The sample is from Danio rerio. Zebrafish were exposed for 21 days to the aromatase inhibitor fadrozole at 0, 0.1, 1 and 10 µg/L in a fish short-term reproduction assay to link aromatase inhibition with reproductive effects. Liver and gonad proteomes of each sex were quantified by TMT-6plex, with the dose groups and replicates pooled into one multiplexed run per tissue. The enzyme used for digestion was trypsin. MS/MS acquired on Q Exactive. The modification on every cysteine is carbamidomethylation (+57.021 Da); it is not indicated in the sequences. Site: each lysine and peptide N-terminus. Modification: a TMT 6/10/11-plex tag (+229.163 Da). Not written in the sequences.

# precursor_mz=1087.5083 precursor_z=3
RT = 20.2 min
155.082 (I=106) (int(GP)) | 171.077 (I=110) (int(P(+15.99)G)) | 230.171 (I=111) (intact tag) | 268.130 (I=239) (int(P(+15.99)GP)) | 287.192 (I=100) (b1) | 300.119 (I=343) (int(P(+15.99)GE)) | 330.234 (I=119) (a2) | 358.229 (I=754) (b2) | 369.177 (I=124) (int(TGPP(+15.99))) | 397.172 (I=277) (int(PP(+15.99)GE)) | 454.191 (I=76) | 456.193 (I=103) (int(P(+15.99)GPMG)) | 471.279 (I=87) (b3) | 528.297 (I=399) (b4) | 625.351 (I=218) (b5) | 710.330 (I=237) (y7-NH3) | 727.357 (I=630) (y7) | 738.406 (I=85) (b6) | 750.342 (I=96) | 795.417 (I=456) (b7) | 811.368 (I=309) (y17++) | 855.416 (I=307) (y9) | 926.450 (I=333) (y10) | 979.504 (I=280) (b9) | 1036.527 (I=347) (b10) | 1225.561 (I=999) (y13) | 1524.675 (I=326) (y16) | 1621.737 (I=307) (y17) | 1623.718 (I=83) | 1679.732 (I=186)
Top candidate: GAP(+15.99)GPP(+15.99)GPSGP(+15.99)QGFTGPP(+15.99)GEP(+15.99)GEAGAP(+15.99)GPMGPR
How sure: 30%
Measured neutral mass: 3259.503 Da